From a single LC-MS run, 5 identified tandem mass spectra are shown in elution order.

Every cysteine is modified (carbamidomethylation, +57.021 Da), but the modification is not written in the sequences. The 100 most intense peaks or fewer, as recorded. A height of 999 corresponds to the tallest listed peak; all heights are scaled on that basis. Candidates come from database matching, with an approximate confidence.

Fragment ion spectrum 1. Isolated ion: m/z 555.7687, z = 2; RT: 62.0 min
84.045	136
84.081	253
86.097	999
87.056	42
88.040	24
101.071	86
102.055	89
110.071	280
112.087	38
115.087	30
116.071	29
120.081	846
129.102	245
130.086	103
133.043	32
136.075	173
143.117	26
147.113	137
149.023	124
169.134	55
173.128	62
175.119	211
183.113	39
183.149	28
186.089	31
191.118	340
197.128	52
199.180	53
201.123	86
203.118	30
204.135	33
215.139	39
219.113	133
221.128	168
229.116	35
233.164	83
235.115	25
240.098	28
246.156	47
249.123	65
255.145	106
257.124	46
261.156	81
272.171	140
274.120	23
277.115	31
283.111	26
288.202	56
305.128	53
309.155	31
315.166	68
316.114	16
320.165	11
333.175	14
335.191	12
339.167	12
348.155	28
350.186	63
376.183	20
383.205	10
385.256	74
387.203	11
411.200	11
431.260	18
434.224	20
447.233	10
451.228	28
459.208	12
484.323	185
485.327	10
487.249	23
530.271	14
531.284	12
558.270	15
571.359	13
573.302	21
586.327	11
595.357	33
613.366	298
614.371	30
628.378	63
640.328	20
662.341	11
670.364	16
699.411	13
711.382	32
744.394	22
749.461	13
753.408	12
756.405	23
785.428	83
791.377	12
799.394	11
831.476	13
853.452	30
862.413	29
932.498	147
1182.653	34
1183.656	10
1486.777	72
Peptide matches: {"TFAEDLTEGK": "99%"}
Mods: none
Elemental formula: C48H75N11O19
Precursor error: -1.1 ppm
Peak annotations: y1 at 147.113, y2 at 204.135, y3 at 333.175, y4 at 434.224, y6 at 662.341, y7 at 791.377, y8 at 862.413, b2 at 249.123, y1-H2O at 129.102, y1-NH3 at 130.086, y3-H2O at 315.166, a2 at 221.128, internal-AED at 316.114, internal-FAE at 348.155, internal-EDLT at 459.208, imm(E-H2O) at 84.045, imm(K-NH3) at 84.081, imm(L/I) at 86.097, imm(D) at 88.040, imm(E) at 102.055, imm(F) at 120.081

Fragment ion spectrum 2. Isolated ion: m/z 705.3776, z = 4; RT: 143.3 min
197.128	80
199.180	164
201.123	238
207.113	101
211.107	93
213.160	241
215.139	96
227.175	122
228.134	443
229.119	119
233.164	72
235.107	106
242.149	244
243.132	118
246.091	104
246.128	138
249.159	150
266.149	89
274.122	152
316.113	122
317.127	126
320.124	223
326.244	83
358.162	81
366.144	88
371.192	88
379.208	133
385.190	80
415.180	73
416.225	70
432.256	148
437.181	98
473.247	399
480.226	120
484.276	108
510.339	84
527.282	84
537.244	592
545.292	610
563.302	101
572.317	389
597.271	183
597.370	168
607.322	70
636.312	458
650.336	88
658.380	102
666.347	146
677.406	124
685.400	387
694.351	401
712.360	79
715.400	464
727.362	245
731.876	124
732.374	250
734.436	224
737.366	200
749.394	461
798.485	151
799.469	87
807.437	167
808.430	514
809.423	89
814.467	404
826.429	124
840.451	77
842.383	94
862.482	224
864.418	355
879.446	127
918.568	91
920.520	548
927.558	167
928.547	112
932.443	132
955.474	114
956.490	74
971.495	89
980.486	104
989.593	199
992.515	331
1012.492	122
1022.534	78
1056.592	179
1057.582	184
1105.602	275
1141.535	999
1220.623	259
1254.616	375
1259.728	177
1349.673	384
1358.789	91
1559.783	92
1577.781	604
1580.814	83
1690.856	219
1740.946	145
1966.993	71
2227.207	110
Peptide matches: {"INMAYLCIVGSHTVNGVAAIHSHLLK": "90%"}
Mods: only the fixed ones
Elemental formula: C125H204N36O34S2
Precursor error: +1.1 ppm
Peak annotations: y4 at 510.339, y5 at 597.370, y6 at 734.436, y8 at 918.568, y9 at 989.593, y12 at 1259.728, y13 at 1358.789, y17 at 1740.946, y18++ at 920.520, b2 at 228.134, b14 at 1559.783, y17-NH3++ at 862.482, b2-NH3 at 211.107

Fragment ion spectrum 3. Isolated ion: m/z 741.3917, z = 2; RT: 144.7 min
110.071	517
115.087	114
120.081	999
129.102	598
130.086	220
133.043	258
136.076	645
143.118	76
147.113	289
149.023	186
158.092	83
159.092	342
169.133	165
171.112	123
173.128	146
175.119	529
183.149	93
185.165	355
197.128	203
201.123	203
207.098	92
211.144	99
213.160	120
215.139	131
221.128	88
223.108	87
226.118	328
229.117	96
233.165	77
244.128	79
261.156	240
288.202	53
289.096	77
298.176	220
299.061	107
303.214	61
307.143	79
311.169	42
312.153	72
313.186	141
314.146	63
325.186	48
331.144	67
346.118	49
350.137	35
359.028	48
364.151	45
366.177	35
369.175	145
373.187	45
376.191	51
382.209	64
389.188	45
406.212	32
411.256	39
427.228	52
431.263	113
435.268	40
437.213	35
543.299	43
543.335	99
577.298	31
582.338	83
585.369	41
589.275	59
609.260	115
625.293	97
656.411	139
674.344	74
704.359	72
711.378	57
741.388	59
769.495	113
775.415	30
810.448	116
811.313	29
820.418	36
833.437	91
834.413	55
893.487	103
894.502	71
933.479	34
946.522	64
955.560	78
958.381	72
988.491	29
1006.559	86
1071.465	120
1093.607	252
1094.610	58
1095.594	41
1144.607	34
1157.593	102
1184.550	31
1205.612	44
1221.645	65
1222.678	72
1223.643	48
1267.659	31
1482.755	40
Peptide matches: {"VPQSLM[Oxidation]VEFFIR": "99%"}
Mods: oxidation on M6
Elemental formula: C69H108N16O18S
Precursor error: -4.0 ppm
Peak annotations: y1 at 175.119, y2 at 288.202, y3 at 435.268, y4 at 582.338, y5 at 711.378, y6 at 810.448, y9 at 1157.593, b2 at 197.128, b3 at 325.186, y1-NH3 at 158.092, y7-CH4SO at 893.487, y9-CH4SO at 1093.607, a2 at 169.133, parent++ at 741.388, imm(F) at 120.081, y9-CH4SO M+1 at 1094.610

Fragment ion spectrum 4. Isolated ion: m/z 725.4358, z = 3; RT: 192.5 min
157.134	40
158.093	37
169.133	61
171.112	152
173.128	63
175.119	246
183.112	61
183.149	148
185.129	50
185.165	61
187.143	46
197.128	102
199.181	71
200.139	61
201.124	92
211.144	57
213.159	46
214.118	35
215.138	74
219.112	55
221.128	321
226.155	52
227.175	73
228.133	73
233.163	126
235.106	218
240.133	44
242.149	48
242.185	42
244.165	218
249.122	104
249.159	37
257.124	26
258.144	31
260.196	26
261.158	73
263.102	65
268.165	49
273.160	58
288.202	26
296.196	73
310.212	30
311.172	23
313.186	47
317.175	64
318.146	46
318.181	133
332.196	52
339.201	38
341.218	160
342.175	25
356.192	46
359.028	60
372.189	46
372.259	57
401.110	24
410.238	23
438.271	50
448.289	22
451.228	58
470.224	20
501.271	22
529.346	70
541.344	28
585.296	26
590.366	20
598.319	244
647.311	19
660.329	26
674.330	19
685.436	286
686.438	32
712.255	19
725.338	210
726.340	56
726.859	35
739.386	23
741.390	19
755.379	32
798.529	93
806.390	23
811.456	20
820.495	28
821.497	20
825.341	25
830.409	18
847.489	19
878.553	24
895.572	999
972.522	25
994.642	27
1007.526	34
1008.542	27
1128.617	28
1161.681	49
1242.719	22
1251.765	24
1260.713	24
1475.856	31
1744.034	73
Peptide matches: {"VAFLLGVNAKDLLTSFLKPK": "90%"}
Mods: none
Elemental formula: C104H172N24O26
Precursor error: -0.9 ppm
Peak annotations: y2 at 244.165, y3 at 372.259, y7 at 820.495, y10 at 1161.681, y16 at 1744.034, b2 at 171.112, b3 at 318.181, y2-H2O at 226.155, y7 M+1 at 821.497

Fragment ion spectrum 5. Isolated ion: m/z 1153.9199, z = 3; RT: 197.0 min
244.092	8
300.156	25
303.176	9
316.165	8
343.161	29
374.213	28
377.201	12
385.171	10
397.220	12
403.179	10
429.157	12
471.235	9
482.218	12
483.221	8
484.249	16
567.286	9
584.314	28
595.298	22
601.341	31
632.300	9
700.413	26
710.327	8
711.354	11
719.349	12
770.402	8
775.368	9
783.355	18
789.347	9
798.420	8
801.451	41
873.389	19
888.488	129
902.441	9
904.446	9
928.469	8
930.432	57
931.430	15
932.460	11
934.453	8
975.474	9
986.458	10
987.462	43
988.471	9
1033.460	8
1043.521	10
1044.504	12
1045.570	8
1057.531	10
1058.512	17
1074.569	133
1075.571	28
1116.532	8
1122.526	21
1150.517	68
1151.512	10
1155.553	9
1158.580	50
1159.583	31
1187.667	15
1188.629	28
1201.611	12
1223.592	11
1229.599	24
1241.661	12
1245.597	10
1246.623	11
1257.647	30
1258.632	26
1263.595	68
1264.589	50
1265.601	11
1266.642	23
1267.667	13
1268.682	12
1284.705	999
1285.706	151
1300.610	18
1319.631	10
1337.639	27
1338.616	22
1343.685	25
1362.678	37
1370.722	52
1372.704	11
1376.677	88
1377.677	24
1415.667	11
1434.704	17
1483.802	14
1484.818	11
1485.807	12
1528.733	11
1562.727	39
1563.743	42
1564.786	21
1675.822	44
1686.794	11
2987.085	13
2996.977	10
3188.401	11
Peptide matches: {"FSVDASSVHGYIIGELGENSIPLWSTVNIAGAR": "90%"}
Mods: none
Elemental formula: C155H239N41O49
Precursor error: -2.6 ppm
Peak annotations: y3 at 303.176, y4 at 374.213, y6 at 601.341, y7 at 700.413, y8 at 801.451, y9 at 888.488, y10 at 1074.569, y11 at 1187.667, y12 at 1284.705, b9 at 930.432, b10 at 987.462, b11 at 1150.517, b12 at 1263.595, b12++ at 632.300, b13 at 1376.677, b15 at 1562.727, b16 at 1675.822, y6-NH3 at 584.314, y10-NH3 at 1057.531, y12-NH3 at 1267.667, b3-H2O at 316.165, b8-H2O at 775.368, b12-H2O at 1245.597, b14-H2O at 1415.667, a9 at 902.441, a11 at 1122.526, internal-EN at 244.092, internal-IGE at 300.156, internal-PLW at 397.220, internal-HGYI at 471.235, b9 M+1 at 931.430, b10 M+1 at 988.471, y10 M+1 at 1075.571, b11 M+1 at 1151.512, b12 M+1 at 1264.589, b12 M+2 at 1265.601, y12 M+1 at 1285.706, b13 M+1 at 1377.677, b15 M+1 at 1563.743

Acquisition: In terms of species, the sample is from Schistosoma mansoni. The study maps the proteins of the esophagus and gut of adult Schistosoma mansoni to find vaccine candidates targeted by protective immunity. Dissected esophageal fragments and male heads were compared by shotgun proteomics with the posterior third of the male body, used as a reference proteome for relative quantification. Experimental condition: material: male posterior third (back end); time: adult, 45 days after mouse infection; sex: male. The sample was digested using trypsin.